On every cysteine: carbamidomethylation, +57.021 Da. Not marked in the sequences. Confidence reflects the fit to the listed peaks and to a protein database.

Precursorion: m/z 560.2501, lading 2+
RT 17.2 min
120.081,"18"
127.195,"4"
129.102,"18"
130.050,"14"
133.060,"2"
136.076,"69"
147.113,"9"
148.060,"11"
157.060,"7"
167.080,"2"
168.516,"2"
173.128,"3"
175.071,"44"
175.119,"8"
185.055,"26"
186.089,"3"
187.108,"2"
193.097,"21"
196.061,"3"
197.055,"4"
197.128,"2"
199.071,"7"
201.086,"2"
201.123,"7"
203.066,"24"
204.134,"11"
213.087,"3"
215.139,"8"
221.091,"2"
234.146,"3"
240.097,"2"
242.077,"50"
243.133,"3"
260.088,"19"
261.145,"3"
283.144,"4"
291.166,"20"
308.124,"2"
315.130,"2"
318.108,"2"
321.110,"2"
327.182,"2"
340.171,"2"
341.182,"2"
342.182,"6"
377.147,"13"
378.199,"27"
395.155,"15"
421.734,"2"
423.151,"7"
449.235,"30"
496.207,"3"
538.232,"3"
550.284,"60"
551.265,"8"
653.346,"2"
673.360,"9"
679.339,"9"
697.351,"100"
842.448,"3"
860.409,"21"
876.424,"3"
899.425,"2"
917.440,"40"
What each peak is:
y1	147.113
y2	204.134
y3	291.166
y4	378.199
y5	449.235
y6	550.284
y7	697.351
y8	860.409
y9	917.440
b2	203.066
b3	260.088
b4	423.151
y1-H2O	129.102
y2-NH3	187.108
y7-H2O	679.339
y7-H2O 2+	340.171
y9-H2O	899.425
b2-H2O	185.055
b3-H2O	242.077
a2	175.071
a4	395.155
int GY-CO	193.097
int GY	221.091
int SGY	308.124
immonium F	120.081
immonium Y	136.076
Peptide matches:
1. DSGYFTASSGK | 99%
Formula: C48H70N12O19; Theoretical neutral mass: 1118.4880 Da; Matched intensity: 79%; Neutral mass: 1118.486 Da

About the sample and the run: The digest was prepared with trypsin. Frag. method: HCD.